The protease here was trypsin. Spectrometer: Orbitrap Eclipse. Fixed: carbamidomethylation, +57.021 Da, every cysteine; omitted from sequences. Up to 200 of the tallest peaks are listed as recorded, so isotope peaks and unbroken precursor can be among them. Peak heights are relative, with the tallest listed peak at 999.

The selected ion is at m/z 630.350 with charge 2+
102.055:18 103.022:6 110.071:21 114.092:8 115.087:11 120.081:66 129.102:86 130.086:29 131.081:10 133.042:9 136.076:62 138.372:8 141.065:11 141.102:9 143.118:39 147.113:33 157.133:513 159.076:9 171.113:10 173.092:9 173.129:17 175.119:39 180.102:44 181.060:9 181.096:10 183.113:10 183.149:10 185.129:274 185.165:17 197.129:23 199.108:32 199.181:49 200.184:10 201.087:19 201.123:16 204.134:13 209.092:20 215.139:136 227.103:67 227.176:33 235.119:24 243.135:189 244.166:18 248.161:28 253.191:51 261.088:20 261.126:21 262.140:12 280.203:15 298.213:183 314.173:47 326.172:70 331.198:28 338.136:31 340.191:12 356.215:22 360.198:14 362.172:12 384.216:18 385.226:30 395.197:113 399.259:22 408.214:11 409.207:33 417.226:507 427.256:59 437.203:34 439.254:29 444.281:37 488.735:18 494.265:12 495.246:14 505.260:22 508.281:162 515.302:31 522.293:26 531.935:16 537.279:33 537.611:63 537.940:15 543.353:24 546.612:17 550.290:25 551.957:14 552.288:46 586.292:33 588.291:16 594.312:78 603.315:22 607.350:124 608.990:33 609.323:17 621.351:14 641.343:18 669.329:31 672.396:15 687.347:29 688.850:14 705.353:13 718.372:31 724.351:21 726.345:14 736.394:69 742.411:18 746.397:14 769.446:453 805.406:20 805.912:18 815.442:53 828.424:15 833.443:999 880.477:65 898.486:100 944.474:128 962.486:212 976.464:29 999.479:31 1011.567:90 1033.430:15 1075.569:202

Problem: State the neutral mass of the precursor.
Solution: It is 1258.685 Da, since (m/z − 1.00728) × 2 gives that value.

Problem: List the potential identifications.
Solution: AIIEPEVLM(ox)TK
Posterior probability: 99%

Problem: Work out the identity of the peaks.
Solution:
102.055	E immonium
129.102	y1-H2O+
130.086	y1-NH3+
147.113	y1+
157.133	a2+
185.129	b2+
199.108	int(EP-CO)
199.181	int(II-CO)
200.184	int(II-CO) isotope
209.092	int(EP-H2O)
215.139	int(IE-CO)
227.103	int(EP)
227.176	int(II)
243.135	int(IE)
248.161	y2+
261.126	int(LM(ox))
280.203	b3-H2O+
298.213	b3+
326.172	int(PEV)
331.198	y3-CH4SO+
360.198	int(VLM(ox))
362.172	int(LM(ox)T)
385.226	y7-CH4SO++
395.197	y3+
399.259	a4+
417.226	y7++
427.256	b4+
439.254	int(PEVL)
444.281	y4-CH4SO+
508.281	y4+
543.353	y5-CH4SO+
586.292	int(PEVLM(ox))
607.350	y5+
621.351	prec-H2O++
672.396	y6-CH4SO+
736.394	y6+
769.446	y7-CH4SO+
815.442	y7-H2O+
833.443	y7+
898.486	y8-CH4SO+
944.474	y8-H2O+
962.486	y8+
1011.567	y9-CH4SO+
1075.569	y9+

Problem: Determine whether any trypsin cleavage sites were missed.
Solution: No.

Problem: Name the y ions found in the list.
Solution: y1, y2, y3, y4, y5, y6, y7, y8 and y9.